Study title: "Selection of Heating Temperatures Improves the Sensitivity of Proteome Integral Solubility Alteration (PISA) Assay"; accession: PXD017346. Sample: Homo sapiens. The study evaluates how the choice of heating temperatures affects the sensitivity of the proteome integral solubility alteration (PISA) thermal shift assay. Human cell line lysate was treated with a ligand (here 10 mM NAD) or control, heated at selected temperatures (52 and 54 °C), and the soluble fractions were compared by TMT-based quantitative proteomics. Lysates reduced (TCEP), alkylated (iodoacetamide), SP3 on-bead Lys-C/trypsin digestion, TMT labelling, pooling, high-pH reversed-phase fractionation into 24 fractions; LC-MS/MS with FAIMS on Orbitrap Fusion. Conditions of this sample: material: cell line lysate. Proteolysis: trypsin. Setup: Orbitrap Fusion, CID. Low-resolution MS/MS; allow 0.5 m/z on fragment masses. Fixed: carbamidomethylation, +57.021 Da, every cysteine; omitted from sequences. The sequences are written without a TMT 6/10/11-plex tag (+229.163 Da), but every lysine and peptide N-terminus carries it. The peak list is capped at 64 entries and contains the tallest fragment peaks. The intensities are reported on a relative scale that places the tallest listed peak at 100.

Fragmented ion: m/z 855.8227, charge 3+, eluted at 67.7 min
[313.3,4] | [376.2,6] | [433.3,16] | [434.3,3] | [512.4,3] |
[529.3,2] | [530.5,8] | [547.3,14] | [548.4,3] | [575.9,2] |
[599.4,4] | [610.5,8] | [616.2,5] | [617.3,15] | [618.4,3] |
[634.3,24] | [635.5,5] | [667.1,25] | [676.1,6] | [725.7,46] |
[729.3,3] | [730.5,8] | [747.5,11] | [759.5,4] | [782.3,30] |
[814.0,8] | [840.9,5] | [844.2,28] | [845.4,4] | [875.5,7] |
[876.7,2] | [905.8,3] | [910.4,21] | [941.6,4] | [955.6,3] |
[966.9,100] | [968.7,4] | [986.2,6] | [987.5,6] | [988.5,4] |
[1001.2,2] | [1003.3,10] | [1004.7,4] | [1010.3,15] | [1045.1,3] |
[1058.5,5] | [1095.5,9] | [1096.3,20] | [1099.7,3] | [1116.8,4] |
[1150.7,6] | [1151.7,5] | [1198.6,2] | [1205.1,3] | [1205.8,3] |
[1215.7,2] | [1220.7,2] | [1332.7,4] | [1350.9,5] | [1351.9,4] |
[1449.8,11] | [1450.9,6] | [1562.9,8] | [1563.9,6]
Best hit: TVTDLVEYSIVIQQLSNGK (99%)
Mods: only the fixed ones
Precursor error: -0.2 ppm
Explained intensity: 75%
From protein: Dolichyl-diphosphooligosaccharide--protein glycosyltransferase 48 kDa subunit (DDOST, P39656)
Residues: 326-344
Peak assignments: y1 376.2, y2 433.3, y2 iso1 434.3, y3-H2O 529.3, y3 547.3, y3 iso1 548.4, y9-H2O++ 599.4, b9-H2O++ 610.5, y4-NH3 617.3, y4 634.3, b10-H2O++ 667.1, b10++ 676.1, b11++ 725.7, y5-NH3 730.5, y5 747.5, b5 759.5, b12++ 782.3, y6 875.5, y6 iso1 876.7, b14++ 910.4, b15++ 966.9, b7 987.5, b7 iso1 988.5, b16-H2O++ 1001.2, b16++ 1010.3, b18++ 1095.5, y8-NH3 1099.7, y8 1116.8, b8 1150.7, b8 iso1 1151.7, y9 1215.7, b10-H2O 1332.7, b10 1350.9, b10 iso1 1351.9, b11 1449.8, b11 iso1 1450.9, b12 1562.9, b12 iso1 1563.9